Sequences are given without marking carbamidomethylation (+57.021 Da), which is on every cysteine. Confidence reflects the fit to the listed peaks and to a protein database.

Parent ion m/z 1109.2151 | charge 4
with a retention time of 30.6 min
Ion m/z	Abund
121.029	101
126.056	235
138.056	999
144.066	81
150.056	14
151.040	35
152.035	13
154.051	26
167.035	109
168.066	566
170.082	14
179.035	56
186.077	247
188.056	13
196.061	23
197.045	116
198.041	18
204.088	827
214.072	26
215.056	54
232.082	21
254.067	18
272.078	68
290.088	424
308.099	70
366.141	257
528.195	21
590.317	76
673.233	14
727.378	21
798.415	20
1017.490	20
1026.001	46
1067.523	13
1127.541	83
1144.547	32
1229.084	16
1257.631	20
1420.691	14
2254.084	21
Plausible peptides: {"SSLNQTYICSVAHPASSTK carrying about 2383 Da of N-glycan of unsettled composition": 0.90}
Neutral mass: 4432.831 Da
Peaks accounted for:
* 138.056 = HexNAc fragment
* 144.066 = HexNAc fragment
* 168.066 = HexNAc-2H2O
* 186.077 = HexNAc-H2O
* 204.088 = HexNAc
* 290.088 = NeuGc-H2O
* 308.099 = NeuGc
* 366.141 = HexHexNAc
* 528.195 = Hex2HexNAc
* 590.317 = y6
* 727.378 = y7
* 798.415 = y8
* 1026.001 = Y0^2
* 1127.541 = Y1^2
* 1144.547 = y11
* 1229.084 = Y2^2
* 1257.631 = y12
* 1420.691 = y13
* 2254.084 = Y1

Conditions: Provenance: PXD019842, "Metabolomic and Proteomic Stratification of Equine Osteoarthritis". The sample was sourced from Equus caballus. The sample: material: synovial fluid; extract: native (no depletion). Proteolytic enzyme: trypsin. Which instrument? Q Exactive.